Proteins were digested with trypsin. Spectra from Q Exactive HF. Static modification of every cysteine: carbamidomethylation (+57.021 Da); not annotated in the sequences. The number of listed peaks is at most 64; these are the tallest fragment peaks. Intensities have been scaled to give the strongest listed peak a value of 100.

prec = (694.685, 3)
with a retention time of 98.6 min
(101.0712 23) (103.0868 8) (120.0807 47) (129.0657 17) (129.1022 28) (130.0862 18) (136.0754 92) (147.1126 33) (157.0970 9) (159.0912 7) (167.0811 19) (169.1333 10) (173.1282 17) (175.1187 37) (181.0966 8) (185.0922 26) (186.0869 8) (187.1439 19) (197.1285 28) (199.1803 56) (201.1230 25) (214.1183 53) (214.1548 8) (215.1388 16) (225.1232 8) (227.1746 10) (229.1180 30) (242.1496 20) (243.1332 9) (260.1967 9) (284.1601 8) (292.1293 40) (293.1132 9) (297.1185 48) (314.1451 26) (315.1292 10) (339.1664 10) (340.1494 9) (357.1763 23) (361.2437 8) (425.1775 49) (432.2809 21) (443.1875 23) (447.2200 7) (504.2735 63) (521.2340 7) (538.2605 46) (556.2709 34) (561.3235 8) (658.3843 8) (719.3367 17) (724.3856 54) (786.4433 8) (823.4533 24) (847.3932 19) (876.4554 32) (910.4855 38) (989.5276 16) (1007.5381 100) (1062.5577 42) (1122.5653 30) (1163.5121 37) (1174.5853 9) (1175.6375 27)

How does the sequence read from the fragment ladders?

The neutral mass is 2081.033 Da for the 3+ precursor at m/z 694.685.

y series, read from the C-terminus, beginning at water plus a proton (19.018):
y1 147.1126: +128.0948 = K
y2 260.1967: +113.0841 = L/I
y3 361.2437: +101.0470 = T
y4 432.2809: +71.0372 = A
y5 561.3235: +129.0426 = E
y6 724.3856: +163.0621 = Y
y7 823.4533: +99.0677 = V
y8 910.4855: +87.0322 = S
y9 1007.5381: +97.0526 = P
y10 1122.5653: +115.0272 = D
Final y -> MH+: 959.48 = a stretch that the mass alone does not identify

b series, read from the N-terminus, beginning at a proton (1.007):
b? 315.1292: +314.1219 = a gap consistent with Q + W
b? 443.1875: +128.0583 = Q
b? 556.2709: +113.0834 = L/I
b? 719.3367: +163.0658 = Y
b? 847.3932: +128.0565 = Q

Given the precursor mass, the b ion at 847.3932 and the y ion at 1122.5653 break bonds that are 113.09 apart: L/I

Result: <gap 314.1219>QLYQLDPSVYEATLK, incomplete where a mass is shown. L = Leu or Ile.

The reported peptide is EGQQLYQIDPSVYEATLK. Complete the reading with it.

314.1219 Da is EGQ, whose residues add up to 314.123.
Total: 2081.032 Da calculated, 2081.033 Da from the precursor.

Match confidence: near certain
Annotated peaks: y9 at 1007.5381, imm(Y) at 136.0754, y9 2+ at 504.2735, y6 at 724.3856, b4-H2O at 425.1775, b3-H2O at 297.1185, b5-H2O at 538.2605, internal YQ at 292.1293, y8 at 910.4855, b5 at 556.2709, y1 at 147.1126, internal ID at 229.1180, y10 at 1122.5653, internal TL-H2O at 197.1285, y1-H2O at 129.1022, internal GQQ at 314.1451, internal PS at 185.0922, internal ID-CO at 201.1230, y7 at 823.4533, b4 at 443.1875, imm(Q) at 101.0712, internal QID at 357.1763, y4 at 432.2809, internal QL at 242.1496, internal PS-H2O at 167.0811, internal TL-CO at 187.1439, b7 at 847.3932, y1-NH3 at 130.0862, b6 at 719.3367, internal TL at 215.1388, y9-H2O at 989.5276, b3 at 315.1292, internal YE at 293.1132, y2 at 260.1967, internal PS-CO at 157.0970, y3 at 361.2437, y5 at 561.3235, internal GQ at 186.0869, internal QL-CO at 214.1548, internal PSV at 284.1601, internal PSVY at 447.2200